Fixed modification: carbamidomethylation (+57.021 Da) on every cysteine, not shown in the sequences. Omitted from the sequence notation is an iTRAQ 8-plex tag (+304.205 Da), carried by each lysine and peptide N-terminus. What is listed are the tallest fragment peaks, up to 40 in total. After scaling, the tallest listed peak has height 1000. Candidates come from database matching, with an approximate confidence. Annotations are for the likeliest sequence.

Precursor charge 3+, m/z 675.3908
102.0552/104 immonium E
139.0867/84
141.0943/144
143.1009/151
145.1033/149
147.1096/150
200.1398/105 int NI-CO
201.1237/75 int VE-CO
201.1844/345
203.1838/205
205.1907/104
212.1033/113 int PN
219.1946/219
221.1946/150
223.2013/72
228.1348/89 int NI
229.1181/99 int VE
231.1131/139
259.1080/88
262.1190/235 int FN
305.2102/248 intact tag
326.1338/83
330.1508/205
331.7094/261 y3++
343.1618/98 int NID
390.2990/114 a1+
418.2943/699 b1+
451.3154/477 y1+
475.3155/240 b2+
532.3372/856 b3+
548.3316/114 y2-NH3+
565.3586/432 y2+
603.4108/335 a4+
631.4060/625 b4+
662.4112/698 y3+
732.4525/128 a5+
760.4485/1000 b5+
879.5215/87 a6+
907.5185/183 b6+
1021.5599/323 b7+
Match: LGGVEFNIDLPNK [99%]
Molecular formula: C78[13C]14H150N22[15N]2O26
Calculated mass: 2023.1563 Da
Mass error: -2.9 ppm
Bonds covered: 10 of 12
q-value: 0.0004
From protein: Copper transport protein ATOX1 (Atox1, Q9WUC4)
Observed mass: 2023.151 Da
Stretches of unproven order: I8-L10

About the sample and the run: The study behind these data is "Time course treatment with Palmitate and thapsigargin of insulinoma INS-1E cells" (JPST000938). The sample was sourced from Rattus rattus. Conditions of this sample: material: INS-1E insulinoma cells; strain: INS-1E. The protein sample was treated with trypsin for digestion. Spectra were recorded on LTQ Orbitrap Velos using HCD fragmentation.